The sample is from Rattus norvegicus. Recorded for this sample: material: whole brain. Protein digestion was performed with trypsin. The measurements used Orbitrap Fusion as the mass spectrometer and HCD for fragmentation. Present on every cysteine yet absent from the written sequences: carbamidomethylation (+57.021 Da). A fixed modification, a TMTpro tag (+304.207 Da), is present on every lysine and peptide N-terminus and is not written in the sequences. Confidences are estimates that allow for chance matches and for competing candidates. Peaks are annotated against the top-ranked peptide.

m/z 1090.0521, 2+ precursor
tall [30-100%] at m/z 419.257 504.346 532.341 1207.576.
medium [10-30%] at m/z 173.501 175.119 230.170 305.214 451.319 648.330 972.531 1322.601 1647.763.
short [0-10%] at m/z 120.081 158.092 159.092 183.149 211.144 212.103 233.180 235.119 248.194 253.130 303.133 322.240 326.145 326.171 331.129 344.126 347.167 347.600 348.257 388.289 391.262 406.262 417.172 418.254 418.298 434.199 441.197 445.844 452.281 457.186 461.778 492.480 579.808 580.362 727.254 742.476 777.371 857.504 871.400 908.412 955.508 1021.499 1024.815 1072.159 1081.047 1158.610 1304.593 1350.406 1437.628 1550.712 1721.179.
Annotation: 158.092: y_1-NH3 | 159.092: imm(W) | 175.119: y_1 | 183.149: int IP-CO | 211.144: int IP | 305.214: intact tag | 326.171: int PID | 347.167: y_3 | 391.262: a_1 | 417.172: y_4-NH3 | 419.257: b_1 | 434.199: y_4 | 441.197: int PIDD | 504.346: a_2 | 532.341: b_2 | 648.330: y_6 | 742.476: b_4 | 777.371: y_7 | 857.504: b_5 | 908.412: y_8 | 955.508: b_6-NH3 | 972.531: b_6 | 1021.499: y_9 | 1081.047: precursor-H2O^2 | 1158.610: b_7 | 1207.576: y_10 | 1304.593: y_11-H2O | 1322.601: y_11 | 1437.628: y_12 | 1550.712: y_13 | 1647.763: y_14
Proposed sequence: NIPIDDWIMETISGDR
Confidence in the match: very strong, 99%
Other candidates: none
Mass error: -2.5 ppm | Explained intensity: 74% | Species: Rattus norvegicus | Observed mass: 2178.090 Da